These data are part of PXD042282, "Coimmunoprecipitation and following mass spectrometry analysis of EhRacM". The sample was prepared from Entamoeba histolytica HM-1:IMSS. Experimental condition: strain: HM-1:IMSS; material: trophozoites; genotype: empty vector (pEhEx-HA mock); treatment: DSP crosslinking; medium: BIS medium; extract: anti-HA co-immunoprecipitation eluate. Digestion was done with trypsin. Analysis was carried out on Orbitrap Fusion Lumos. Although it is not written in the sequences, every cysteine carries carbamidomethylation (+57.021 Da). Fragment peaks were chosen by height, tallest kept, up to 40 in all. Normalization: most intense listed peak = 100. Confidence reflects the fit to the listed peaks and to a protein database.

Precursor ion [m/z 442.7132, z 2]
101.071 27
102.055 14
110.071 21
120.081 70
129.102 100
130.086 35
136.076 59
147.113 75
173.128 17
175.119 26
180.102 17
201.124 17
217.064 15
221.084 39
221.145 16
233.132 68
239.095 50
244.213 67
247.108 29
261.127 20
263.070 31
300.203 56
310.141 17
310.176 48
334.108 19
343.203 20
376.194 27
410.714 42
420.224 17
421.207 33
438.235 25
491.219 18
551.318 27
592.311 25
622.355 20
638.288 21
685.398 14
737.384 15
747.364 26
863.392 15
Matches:
1. M(ox)DAIQYK (prob. 0.99)
Calculated mass: 883.4110 Da
Mass error: +1.0 ppm
Bonds covered: 6 of 6
Observed mass: 883.412 Da
Stretches of unproven order: none
Matched peaks: y1-H2O at 129.102; y1 at 147.113; imm Y at 136.076; y2 at 310.176; p-CH4SO^2 at 410.714; y1-NH3 at 130.086; y3-NH3 at 421.207; b2 at 263.070; imm Q at 101.071; y4 at 551.318; y3 at 438.235; y5 at 622.355; b3 at 334.108; y3-H2O at 420.224; y6 at 737.384